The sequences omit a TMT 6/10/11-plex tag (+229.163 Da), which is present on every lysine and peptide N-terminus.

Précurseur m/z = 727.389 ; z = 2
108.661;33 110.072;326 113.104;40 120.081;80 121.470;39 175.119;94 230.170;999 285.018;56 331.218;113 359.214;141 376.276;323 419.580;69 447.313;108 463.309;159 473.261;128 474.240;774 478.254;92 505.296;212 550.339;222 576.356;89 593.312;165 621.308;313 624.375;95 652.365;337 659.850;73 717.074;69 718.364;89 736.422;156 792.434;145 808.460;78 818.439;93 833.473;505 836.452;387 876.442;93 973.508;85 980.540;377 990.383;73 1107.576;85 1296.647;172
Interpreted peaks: 376.276 [y1] | 463.309 [y2] | 550.339 [y3] | 736.422 [y4] | 833.473 [y5] | 980.540 [y6] | 359.214 [b1] | 474.240 [b2] | 621.308 [b3] | 718.364 [b4] | 331.218 [a1] | 593.312 [a3] | 120.081 [F immonium] | 230.170 [tag ion]
Proposed peptide: EDFPWSSK
Probability: 99%
Mods: only the fixed ones
Formula: C62[13C]8H102N12[15N]2O19
Theoretical neutral mass: 1452.7655 Da
Matched intensity: 59%
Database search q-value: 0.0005

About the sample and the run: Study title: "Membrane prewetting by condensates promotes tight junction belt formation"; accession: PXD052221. Species: Canis lupus familiaris. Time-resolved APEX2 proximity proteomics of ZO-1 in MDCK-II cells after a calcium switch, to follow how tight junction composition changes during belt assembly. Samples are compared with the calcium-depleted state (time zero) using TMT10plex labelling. The sample: strain: MDCK-II. Proteins were proteolysed with trypsin. Data were collected on Orbitrap Fusion Lumos.